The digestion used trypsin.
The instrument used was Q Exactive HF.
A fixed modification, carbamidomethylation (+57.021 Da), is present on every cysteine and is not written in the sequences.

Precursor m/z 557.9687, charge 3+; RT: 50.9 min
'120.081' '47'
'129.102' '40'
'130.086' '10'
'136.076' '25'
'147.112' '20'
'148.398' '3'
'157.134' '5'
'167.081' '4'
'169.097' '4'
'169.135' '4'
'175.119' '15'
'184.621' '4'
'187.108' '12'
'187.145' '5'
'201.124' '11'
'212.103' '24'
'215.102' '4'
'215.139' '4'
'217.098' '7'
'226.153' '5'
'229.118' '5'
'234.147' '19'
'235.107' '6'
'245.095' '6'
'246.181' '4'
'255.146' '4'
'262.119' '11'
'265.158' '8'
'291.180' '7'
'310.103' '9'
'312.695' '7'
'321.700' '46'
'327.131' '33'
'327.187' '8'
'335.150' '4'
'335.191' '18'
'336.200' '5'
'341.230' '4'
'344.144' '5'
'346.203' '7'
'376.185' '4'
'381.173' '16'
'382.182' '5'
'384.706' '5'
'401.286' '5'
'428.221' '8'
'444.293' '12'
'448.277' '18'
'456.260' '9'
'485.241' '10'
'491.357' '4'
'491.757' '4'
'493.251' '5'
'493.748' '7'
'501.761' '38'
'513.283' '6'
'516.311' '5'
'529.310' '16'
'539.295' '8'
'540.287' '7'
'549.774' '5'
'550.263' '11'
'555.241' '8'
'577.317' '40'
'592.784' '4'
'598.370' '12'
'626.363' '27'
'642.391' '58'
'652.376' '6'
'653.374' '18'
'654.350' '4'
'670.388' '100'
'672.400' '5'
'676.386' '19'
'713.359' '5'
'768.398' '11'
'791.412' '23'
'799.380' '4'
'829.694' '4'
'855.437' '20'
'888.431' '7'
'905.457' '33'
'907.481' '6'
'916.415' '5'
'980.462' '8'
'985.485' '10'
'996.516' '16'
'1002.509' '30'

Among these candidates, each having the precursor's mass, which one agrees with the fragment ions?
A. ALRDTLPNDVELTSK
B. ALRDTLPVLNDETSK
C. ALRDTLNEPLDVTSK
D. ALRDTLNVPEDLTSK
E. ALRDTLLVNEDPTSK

Answer: A
How many b and y ions match? 14 for A, 9 for B, 8 for C, 9 for D and 8 for E.

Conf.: 99%
Interpreted peaks:
147.112 y1
234.147 y2
335.191 y3
448.277 y4
577.317 y5
676.386 y6
791.412 y7
905.457 y8
1002.509 y9
501.761 y9++
341.230 b3
456.260 b4
670.388 b6
996.516 b9
129.102 y1-H2O
130.086 y1-NH3
888.431 y8-NH3
985.485 y9-NH3
493.251 y9-NH3++
539.295 b5-H2O
652.376 b6-H2O
327.187 b6-NH3++
157.134 a2
642.391 a6
187.108 int. DV-CO
187.145 int. TL-CO
201.124 int. VE-CO
212.103 int. PN
215.102 int. DV
215.139 int. TL
229.118 int. VE
327.131 int. PND
344.144 int. DVE
555.241 int. PNDVE